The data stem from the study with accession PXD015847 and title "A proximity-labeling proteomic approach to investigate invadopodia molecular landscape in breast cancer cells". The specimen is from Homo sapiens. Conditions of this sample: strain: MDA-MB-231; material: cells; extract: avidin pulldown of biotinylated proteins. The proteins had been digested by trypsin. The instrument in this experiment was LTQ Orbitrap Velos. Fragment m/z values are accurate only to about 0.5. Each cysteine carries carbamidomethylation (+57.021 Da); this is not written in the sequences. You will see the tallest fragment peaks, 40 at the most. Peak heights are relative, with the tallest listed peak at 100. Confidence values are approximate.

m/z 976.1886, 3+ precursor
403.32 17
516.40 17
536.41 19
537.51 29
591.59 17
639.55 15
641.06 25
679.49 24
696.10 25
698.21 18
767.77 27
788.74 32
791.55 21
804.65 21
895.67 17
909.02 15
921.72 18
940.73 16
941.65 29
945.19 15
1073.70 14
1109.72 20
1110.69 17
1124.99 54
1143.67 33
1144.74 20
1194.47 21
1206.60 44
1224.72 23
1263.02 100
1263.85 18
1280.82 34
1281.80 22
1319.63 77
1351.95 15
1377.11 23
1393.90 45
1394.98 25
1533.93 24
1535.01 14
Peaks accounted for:
* 403.32 = y3 +LDR
* 516.40 = y4 +L
* 679.49 = y5 +Y
* 921.72 = y7 +NQ
* 1109.72 = y9 +ST
* 1224.72 = y10 +D
* 1533.93 = y13 +PVI
* 767.77 = y13 2+
* 909.02 = y16 2+ +AVL
* 591.59 = b12 2+
* 1280.82 = b13 +V
* 641.06 = b13 2+
* 1393.90 = b14 +L
* 1124.99 = b22 2+
* 1206.60 = b23 2+ +Y
* 1263.02 = b24 2+ +L
* 1319.63 = b25 2+ +L
* 1377.11 = b26 2+ +D
* 1281.80 = b13 isotope
* 1394.98 = b14 isotope
* 1535.01 = y13 isotope
Peptide candidates:
- (+42.01)-QILGQLDGGSVAVLPVIDSTNQYLLDR: 25%